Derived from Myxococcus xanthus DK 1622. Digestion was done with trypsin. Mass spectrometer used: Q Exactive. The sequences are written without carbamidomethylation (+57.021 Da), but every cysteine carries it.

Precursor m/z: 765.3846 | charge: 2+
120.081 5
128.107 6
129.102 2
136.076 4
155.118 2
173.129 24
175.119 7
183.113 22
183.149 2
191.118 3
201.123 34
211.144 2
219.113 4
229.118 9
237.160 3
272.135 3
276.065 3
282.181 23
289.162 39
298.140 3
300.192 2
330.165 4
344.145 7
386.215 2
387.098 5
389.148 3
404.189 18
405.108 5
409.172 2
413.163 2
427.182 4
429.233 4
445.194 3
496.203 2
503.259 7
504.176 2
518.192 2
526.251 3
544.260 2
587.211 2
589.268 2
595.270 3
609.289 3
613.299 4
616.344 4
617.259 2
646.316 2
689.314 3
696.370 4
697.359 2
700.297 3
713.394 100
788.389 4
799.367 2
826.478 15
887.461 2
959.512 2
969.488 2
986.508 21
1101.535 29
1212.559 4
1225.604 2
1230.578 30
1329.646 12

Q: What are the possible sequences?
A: VTVEDCLPLVDNR
Estimated confidence: 0.99
Other candidates: none close

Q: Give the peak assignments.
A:
173.129,a2+
175.119,y1+
183.113,b2-H2O+
183.149,int. LP-CO
201.123,b2+
211.144,int. LP
229.118,int. VE
272.135,y2-NH3+
276.065,int. DC
282.181,b3-H2O+
289.162,y2+
300.192,b3+
330.165,int. TVE
344.145,int. VED
387.098,int. EDC-H2O
389.148,int. DCL
404.189,y3+
405.108,int. EDC
429.233,b4+
445.194,int. TVED
503.259,y4+
504.176,int. VEDC
518.192,int. EDCL
526.251,b5-H2O+
544.260,b5+
616.344,y5+
696.370,y6-NH3+
713.394,y6+
799.367,b7-H2O+
826.478,y7+
969.488,y8-NH3+
986.508,y8+
1101.535,y9+
1212.559,y10-H2O+
1230.578,y10+
1329.646,y11+
Apparently also in the isolation window: RPLMGAVAGEGADLAVVTSDNPR (3+, m/z 766.06): y3+ 386.215, y7+ 788.389, y8+ 887.461, b13+ 1225.604